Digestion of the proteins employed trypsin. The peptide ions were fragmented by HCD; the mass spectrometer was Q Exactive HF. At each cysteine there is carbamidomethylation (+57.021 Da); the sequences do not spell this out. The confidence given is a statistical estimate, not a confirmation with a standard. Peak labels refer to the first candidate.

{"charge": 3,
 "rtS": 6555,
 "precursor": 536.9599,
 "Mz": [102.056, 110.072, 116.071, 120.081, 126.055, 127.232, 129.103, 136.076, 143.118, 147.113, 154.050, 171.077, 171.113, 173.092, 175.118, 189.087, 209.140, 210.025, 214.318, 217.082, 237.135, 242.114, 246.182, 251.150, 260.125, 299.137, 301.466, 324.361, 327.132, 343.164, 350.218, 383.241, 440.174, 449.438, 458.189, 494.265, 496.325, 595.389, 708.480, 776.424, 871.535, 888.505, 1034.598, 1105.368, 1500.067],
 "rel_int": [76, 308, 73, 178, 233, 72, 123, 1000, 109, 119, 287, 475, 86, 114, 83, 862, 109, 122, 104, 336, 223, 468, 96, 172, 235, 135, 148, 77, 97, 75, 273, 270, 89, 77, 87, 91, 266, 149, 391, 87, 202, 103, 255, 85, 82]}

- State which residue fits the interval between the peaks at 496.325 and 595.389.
  The distance between the peaks is 99.064, which fits the residue mass of valine (V), 99.068.

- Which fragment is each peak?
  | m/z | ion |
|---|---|
| 147.113 | y1 |
| 246.182 | y2 |
| 383.241 | y3 |
| 496.325 | y4 |
| 595.389 | y5 |
| 708.480 | y6 |
| 871.535 | y7 |
| 1034.598 | y8 |
| 217.082 | b2 |
| 129.103 | y1-H2O |
| 458.189 | b5-H2O |
| 189.087 | a2 |
| 143.118 | internal AV-CO |
| 171.113 | internal AV |
| 173.092 | internal TA |
| 209.140 | internal HV-CO |
| 237.135 | internal HV |
| 242.114 | internal STA-H2O |
| 251.150 | internal LH |
| 260.125 | internal STA |
| 299.137 | internal YY-CO |
| 327.132 | internal YY |
| 350.218 | internal VLH |
| 102.056 | immonium E |
| 110.072 | immonium H |
| 136.076 | immonium Y |

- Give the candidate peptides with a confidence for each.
  - SESTAVYYLVLHVK, probability 0.99

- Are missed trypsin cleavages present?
  It has none.

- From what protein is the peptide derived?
  Histidine-rich glycoprotein (A0A8D1ISJ5), residues 64 to 77; the same sequence is also encoded elsewhere (other genes: 11).

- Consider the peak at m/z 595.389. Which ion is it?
  m/z 595.389 corresponds to y5, i.e. the last 5 residues (VLHVK), charge 1+.